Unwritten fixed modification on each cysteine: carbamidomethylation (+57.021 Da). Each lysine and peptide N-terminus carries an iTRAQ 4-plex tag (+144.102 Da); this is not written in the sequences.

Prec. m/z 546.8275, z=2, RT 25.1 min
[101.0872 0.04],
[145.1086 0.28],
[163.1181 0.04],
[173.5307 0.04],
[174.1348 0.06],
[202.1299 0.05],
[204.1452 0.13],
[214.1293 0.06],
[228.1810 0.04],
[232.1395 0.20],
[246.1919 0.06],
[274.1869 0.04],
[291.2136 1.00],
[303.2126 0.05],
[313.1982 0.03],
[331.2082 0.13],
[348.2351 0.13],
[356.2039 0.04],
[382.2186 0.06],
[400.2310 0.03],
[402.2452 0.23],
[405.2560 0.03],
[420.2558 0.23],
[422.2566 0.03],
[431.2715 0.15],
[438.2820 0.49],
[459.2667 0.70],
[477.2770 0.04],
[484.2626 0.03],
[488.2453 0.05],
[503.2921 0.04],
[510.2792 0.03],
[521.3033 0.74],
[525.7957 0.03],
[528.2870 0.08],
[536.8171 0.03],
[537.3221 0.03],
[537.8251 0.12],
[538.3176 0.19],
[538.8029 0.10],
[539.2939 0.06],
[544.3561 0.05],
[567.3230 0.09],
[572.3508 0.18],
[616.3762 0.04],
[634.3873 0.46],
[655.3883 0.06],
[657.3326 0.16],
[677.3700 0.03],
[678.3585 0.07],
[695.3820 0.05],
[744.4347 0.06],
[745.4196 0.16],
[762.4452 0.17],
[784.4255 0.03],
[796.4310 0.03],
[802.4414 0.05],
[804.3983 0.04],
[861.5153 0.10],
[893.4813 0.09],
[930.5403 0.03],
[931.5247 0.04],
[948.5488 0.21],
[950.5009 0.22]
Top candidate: SVQLTEK - 99%
Modifications: only the fixed ones | Chemical formula: C42[13C]6H85N11[15N]2O15 | Calculated monoisotopic mass: 1091.6430 Da | Error: -2.3 ppm | Matched intensity: 68% | Bonds covered: 6 of 6 | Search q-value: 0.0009 | Source protein: Complement C3 (C3, P01024) | Residues: 672-678 | Taxon: Homo sapiens | Measured neutral mass: 1091.640 Da | Residues the ladder does not order: none
Ions assigned:
291.2136,y1+
521.3033,y3+
459.2667,b3+
634.3873,y4+
145.1086,intact tag
420.2558,y2+
402.2452,y2-H2O+
232.1395,b1+
538.3176,p-NH3++
572.3508,b4+
762.4452,y5+
745.4196,y5-NH3+
431.2715,a3+
204.1452,a1+
331.2082,b2+
537.8251,p-H2O++
861.5153,y6+
655.3883,b5-H2O+
744.4347,y5-H2O+
544.3561,a4+
303.2126,a2+
802.4414,b6+
274.1869,y1-NH3+
616.3762,y4-H2O+
503.2921,y3-H2O+
784.4255,b6-H2O+
422.2566,y6-H2O++
313.1982,b2-H2O+

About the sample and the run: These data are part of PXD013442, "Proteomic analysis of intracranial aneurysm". Sample origin: Homo sapiens. Pooled tissue disrupted in liquid nitrogen, lysed in 0.5% SDS/100 mM TEAB, BCA assay; serum pooled and depleted with MARS-14 column; iTRAQ labelling; LC-MS/MS on LTQ Orbitrap. Sample details: material: brain vessel tissue; groups in itraq mix: control and three intracranial aneurysm subgroups (pooled). The proteins had been digested by trypsin. Instrument: LTQ Orbitrap (fragmentation by HCD).